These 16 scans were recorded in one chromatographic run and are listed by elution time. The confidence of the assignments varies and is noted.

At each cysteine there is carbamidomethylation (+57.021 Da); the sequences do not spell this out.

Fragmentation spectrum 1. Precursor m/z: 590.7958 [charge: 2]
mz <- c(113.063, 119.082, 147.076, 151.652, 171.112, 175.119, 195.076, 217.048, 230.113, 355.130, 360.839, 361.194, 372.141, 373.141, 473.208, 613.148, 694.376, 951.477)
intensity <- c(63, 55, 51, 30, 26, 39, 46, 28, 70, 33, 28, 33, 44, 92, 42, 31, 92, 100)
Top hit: TQGEAPVHWR (0.90)
Labelled peaks: 175.119 -> y1 +R, 361.194 -> y2 +W, 694.376 -> y5 +PVH, 951.477 -> y8 +GEA, 230.113 -> b2 +TQ

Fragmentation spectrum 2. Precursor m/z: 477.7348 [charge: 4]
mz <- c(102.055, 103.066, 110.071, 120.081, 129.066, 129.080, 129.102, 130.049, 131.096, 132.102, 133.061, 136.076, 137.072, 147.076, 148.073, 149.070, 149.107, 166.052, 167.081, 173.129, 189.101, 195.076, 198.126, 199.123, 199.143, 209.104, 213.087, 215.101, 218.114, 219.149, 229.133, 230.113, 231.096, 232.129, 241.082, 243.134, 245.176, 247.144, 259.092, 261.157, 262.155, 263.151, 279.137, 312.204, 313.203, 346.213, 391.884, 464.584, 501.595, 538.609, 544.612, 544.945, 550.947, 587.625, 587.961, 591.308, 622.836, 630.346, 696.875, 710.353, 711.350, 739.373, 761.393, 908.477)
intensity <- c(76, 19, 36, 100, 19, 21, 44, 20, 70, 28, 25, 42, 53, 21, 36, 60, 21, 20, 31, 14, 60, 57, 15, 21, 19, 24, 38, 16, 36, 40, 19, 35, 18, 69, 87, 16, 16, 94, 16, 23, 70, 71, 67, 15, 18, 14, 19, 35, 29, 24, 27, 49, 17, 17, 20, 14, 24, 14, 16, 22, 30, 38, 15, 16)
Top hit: EEEEFAHKPHVGKEEL (0.90)
Labelled peaks: 132.102 -> y1 +L, 908.477 -> y8, 391.884 -> y10+++ +HK, 622.836 -> y11++ +A, 464.584 -> y12+++ +F, 259.092 -> b2 +EE, 243.134 -> y2-H2O, 241.082 -> b2-H2O, 102.055 -> a1, 231.096 -> a2, 110.071 -> imm. H, 120.081 -> imm. F

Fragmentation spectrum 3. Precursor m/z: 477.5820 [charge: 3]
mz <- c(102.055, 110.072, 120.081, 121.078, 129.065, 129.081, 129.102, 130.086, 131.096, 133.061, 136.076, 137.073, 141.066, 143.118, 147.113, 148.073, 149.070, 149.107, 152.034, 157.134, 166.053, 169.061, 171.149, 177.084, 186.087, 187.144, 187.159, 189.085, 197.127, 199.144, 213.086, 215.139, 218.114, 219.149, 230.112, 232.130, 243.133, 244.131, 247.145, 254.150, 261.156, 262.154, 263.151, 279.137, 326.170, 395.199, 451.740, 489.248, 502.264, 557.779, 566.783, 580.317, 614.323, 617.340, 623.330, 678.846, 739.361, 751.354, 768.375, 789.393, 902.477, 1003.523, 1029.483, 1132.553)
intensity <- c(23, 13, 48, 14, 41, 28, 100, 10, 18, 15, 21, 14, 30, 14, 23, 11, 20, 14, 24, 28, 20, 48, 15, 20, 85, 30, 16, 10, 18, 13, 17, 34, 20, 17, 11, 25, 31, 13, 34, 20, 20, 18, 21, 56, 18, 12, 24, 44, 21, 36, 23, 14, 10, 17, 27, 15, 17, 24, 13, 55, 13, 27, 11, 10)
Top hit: GQIETLGDKPGGMK (0.99)
Labelled peaks: 147.113 -> y1 +K, 489.248 -> y5, 617.340 -> y6 +K, 789.393 -> y8 +GD, 395.199 -> y8++, 902.477 -> y9 +L, 451.740 -> y9++, 1003.523 -> y10 +T, 502.264 -> y10++, 1132.553 -> y11 +E, 566.783 -> y11++, 623.330 -> y12++ +I, 186.087 -> b2 +GQ, 129.102 -> y1-H2O, 130.086 -> y1-NH3, 557.779 -> y11-H2O++, 614.323 -> y12-H2O++, 678.846 -> y13-NH3++, 169.061 -> b2-NH3, 102.055 -> imm. E

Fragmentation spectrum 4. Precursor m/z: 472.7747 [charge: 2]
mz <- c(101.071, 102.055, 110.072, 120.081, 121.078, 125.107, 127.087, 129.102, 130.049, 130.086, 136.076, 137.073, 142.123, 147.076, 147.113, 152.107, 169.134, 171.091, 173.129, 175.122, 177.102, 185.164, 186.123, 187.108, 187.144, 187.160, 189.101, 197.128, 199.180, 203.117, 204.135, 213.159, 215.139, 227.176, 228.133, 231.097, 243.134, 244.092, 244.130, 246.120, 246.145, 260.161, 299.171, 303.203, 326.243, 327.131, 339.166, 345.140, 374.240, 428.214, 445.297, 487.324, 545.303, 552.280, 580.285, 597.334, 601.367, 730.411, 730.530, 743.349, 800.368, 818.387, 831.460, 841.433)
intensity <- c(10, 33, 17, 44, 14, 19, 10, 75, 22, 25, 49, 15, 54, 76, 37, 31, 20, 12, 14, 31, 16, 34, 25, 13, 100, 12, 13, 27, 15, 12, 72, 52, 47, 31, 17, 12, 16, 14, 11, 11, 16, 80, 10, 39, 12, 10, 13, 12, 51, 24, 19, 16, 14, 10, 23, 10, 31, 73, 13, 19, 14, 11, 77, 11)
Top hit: LTENIAVGK (0.99)
Labelled peaks: 147.113 -> y1 +K, 204.135 -> y2 +G, 303.203 -> y3 +V, 374.240 -> y4 +A, 487.324 -> y5 +I, 601.367 -> y6 +N, 730.411 -> y7 +E, 831.460 -> y8 +T, 215.139 -> b2 +LT, 129.102 -> y1-H2O, 130.086 -> y1-NH3, 186.123 -> y2-H2O, 187.108 -> y2-NH3, 197.128 -> b2-H2O, 187.144 -> a2, 228.133 -> internal AVG, 299.171 -> internal NIA, 327.131 -> internal TEN-H2O, 345.140 -> internal TEN, 428.214 -> internal ENIA, 102.055 -> imm. E

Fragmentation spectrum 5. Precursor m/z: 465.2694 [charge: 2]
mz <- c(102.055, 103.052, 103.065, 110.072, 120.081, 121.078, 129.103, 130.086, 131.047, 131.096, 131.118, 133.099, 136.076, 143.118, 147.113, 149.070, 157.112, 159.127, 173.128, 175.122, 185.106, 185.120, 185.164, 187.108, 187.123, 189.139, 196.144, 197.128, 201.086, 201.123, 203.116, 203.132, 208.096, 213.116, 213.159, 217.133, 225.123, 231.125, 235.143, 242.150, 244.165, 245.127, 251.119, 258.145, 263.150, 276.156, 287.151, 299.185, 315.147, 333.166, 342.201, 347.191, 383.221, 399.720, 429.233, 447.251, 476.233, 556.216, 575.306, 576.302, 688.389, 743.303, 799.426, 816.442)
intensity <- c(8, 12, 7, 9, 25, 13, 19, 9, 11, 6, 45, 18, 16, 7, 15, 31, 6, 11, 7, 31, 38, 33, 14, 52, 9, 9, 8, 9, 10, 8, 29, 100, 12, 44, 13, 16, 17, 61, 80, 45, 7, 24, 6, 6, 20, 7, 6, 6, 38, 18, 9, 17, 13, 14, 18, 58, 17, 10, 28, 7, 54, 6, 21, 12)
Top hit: LQIVEAEK (0.95)
Labelled peaks: 147.113 -> y1 +K, 276.156 -> y2 +E, 347.191 -> y3 +A, 476.233 -> y4 +E, 575.306 -> y5 +V, 688.389 -> y6 +I, 816.442 -> y7 +Q, 242.150 -> b2 +LQ, 129.103 -> y1-H2O, 130.086 -> y1-NH3, 258.145 -> y2-H2O, 799.426 -> y7-NH3, 399.720 -> y7-H2O++, 225.123 -> b2-NH3, 102.055 -> imm. E

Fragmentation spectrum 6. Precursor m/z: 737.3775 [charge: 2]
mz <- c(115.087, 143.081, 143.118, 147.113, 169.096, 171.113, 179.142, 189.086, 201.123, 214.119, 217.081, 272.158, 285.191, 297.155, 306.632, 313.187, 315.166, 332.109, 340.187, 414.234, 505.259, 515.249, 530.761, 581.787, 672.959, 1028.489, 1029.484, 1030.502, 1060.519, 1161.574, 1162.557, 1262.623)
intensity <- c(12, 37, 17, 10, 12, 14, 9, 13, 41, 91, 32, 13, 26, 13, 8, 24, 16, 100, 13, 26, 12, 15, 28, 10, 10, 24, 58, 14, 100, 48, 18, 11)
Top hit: AAAVTPLESESAAEK (0.90)
Labelled peaks: 147.113 -> y1 +K, 505.259 -> y5, 1060.519 -> y10, 530.761 -> y10++, 143.081 -> b2 +AA, 214.119 -> b3 +A, 313.187 -> b4 +V, 414.234 -> b5 +T, 115.087 -> a2, 285.191 -> a4, 143.118 -> internal AV-CO, 171.113 -> internal AV, 189.086 -> internal ES-CO, 201.123 -> internal VT, 217.081 -> internal ES, 272.158 -> internal AVT, 340.187 -> internal PLE

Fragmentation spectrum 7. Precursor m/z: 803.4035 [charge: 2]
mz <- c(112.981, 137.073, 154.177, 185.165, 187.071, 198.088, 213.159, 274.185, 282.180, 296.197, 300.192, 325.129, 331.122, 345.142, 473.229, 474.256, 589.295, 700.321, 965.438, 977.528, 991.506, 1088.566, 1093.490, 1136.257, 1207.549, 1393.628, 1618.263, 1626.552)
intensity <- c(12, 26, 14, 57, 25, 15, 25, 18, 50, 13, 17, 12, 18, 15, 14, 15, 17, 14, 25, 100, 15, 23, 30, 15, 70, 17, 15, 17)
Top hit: VISVNQDNFDAEVR (0.90)
Labelled peaks: 274.185 -> y2 +VR, 589.295 -> y5 +DAE, 965.438 -> y8 +DNF, 1093.490 -> y9 +Q, 1207.549 -> y10 +N, 1393.628 -> y12 +SV, 213.159 -> b2 +VI, 300.192 -> b3 +S, 282.180 -> b3-H2O, 185.165 -> a2, 187.071 -> internal DA

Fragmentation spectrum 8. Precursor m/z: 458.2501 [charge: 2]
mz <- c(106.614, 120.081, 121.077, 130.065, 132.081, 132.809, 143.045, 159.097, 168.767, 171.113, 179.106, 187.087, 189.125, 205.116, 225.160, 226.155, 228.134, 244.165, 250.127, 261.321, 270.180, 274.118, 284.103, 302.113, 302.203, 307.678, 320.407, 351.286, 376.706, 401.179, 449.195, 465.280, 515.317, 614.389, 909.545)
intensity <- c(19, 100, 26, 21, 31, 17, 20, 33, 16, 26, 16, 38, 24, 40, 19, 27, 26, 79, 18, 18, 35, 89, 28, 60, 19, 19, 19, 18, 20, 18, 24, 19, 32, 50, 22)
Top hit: DWVLGTPK (0.90)
Labelled peaks: 244.165 -> y2 +PK, 515.317 -> y5 +LGT, 614.389 -> y6 +V, 302.113 -> b2 +DW, 401.179 -> b3 +V, 226.155 -> y2-H2O, 284.103 -> b2-H2O, 274.118 -> a2, 270.180 -> internal VLG

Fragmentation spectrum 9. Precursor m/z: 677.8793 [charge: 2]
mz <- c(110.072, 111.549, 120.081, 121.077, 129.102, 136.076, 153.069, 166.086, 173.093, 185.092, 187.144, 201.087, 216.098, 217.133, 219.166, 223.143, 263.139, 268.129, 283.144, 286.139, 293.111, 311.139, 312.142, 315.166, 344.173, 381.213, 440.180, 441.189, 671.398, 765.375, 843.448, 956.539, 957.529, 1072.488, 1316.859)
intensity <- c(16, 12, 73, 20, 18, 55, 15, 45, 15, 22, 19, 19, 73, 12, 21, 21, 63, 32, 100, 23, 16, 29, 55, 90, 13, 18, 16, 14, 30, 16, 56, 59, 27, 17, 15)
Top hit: SPTIIGDVFIHR (0.90)
Labelled peaks: 671.398 -> y5, 843.448 -> y7 +GD, 956.539 -> y8 +I, 185.092 -> b2 +SP, 286.139 -> b3 +T, 268.129 -> b3-H2O, 381.213 -> b4-H2O, 110.072 -> imm. H, 120.081 -> imm. F

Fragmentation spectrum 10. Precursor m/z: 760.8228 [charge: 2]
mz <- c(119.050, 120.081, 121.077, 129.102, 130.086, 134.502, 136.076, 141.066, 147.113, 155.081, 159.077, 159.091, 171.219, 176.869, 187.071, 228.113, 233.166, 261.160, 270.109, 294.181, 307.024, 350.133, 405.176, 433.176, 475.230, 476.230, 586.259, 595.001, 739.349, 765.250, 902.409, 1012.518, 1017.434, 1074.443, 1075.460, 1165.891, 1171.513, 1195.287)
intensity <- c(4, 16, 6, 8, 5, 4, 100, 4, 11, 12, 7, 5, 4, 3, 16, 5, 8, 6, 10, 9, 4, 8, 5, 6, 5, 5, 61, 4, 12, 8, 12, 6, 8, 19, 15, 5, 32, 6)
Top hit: GEYPGDYGCDIFK (0.99)
Labelled peaks: 147.113 -> y1 +K, 294.181 -> y2 +F, 739.349 -> y6, 902.409 -> y7 +Y, 1017.434 -> y8 +D, 1171.513 -> y10 +PG, 586.259 -> y10++, 187.071 -> b2 +GE, 350.133 -> b3 +Y, 129.102 -> y1-H2O, 130.086 -> y1-NH3, 159.077 -> a2, 155.081 -> internal PG, 233.166 -> internal IF-CO, 261.160 -> internal IF, 270.109 -> internal PGD, 120.081 -> imm. F, 136.076 -> imm. Y

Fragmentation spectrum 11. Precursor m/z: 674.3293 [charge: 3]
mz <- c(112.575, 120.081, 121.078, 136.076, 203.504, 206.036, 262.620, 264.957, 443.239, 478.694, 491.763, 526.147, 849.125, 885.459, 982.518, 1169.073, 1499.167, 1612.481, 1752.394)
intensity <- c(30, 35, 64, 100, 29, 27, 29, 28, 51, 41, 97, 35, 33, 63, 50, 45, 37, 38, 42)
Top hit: MPADYNIYAPPPVTETNK (0.60)
Labelled peaks: 885.459 -> y8, 443.239 -> y8++, 982.518 -> y9 +P, 491.763 -> y9++, 136.076 -> imm. Y

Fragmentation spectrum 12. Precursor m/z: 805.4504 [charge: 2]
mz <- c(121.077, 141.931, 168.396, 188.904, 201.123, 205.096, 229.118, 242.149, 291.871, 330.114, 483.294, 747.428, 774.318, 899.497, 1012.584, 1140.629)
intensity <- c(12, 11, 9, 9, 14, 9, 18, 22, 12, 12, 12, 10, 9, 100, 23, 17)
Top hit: EVLQQLPQDTVALR (0.90)
Labelled peaks: 899.497 -> y8, 1012.584 -> y9 +L, 1140.629 -> y10 +Q, 229.118 -> b2 +EV, 201.123 -> a2, 242.149 -> internal LQ, 483.294 -> internal LQQL

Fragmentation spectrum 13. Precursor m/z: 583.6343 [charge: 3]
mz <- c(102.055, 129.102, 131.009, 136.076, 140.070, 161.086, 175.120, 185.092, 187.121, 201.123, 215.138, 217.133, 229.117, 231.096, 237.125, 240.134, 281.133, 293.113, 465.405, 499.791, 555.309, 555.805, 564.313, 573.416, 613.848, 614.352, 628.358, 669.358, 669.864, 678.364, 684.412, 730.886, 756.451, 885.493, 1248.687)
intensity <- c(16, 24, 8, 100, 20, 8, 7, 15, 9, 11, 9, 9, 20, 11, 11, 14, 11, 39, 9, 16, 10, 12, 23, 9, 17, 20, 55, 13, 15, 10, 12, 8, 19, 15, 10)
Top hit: ETYEVELEKPWGLR (0.99)
Labelled peaks: 175.120 -> y1 +R, 628.358 -> y5, 756.451 -> y6 +K, 885.493 -> y7 +E, 499.791 -> y8++ +L, 564.313 -> y9++ +E, 613.848 -> y10++ +V, 678.364 -> y11++ +E, 231.096 -> b2 +ET, 555.309 -> y9-H2O++, 555.805 -> y9-NH3++, 669.358 -> y11-H2O++, 669.864 -> y11-NH3++, 102.055 -> a1, 201.123 -> internal EV-CO, 229.117 -> internal EV, 293.113 -> internal YE, 136.076 -> imm. Y, 614.352 -> y10++ isotope

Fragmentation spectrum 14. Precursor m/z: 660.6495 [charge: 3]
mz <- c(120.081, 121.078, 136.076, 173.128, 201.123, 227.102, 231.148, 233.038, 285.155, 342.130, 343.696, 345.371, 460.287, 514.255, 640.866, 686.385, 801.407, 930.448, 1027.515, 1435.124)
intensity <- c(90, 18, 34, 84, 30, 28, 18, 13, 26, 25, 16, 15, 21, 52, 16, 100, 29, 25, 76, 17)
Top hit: SIDAGAAYGFPEDPETIAR (0.90)
Labelled peaks: 460.287 -> y4, 686.385 -> y6 +PE, 343.696 -> y6++, 801.407 -> y7 +D, 930.448 -> y8 +E, 1027.515 -> y9 +P, 514.255 -> y9++, 201.123 -> b2 +SI, 173.128 -> a2, 227.102 -> internal PE, 342.130 -> internal PED, 120.081 -> imm. F, 136.076 -> imm. Y

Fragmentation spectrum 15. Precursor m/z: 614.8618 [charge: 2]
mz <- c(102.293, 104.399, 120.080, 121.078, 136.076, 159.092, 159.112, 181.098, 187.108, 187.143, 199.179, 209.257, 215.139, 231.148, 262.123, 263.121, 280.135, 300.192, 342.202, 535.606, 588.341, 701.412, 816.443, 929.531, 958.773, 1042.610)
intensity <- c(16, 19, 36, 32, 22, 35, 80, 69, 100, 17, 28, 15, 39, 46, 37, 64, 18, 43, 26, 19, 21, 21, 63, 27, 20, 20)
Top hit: SVLLDIGADVVK (0.90)
Labelled peaks: 588.341 -> y6, 701.412 -> y7 +I, 816.443 -> y8 +D, 929.531 -> y9 +L, 1042.610 -> y10 +L, 187.108 -> b2 +SV, 300.192 -> b3 +L, 342.202 -> y7-H2O++, 159.112 -> a2

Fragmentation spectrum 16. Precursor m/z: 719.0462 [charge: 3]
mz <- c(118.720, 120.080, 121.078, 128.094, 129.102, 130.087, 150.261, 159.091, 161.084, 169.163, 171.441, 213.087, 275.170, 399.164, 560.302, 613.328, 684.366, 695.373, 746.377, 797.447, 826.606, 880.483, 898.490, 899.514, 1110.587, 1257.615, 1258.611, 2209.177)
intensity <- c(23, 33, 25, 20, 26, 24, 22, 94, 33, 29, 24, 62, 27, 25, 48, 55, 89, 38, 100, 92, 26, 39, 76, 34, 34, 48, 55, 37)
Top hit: RDEVIALTPDWIWGEVQK (0.90)
Labelled peaks: 275.170 -> y2 +QK, 560.302 -> y5 +GEV, 746.377 -> y6 +W, 1257.615 -> y10, 613.328 -> b5, 684.366 -> b6 +A, 797.447 -> b7 +L, 898.490 -> b8 +T, 1110.587 -> b10 +PD, 129.102 -> y1-H2O, 130.087 -> y1-NH3, 880.483 -> b8-H2O, 213.087 -> internal PD, 399.164 -> internal PDW, 159.091 -> imm. W, 1258.611 -> y10 isotope

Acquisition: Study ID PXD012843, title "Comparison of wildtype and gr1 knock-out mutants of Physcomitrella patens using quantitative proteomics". Organism of origin: Physcomitrium patens. Conditions of this sample: material: protonema; treatment: high light; time: 1 h; mixed genotypes: wild type background (plastid roGFP2 sensor line) and gr1 knockout. The peptides result from digestion with trypsin. Instrument and fragmentation method: Q Exactive, HCD.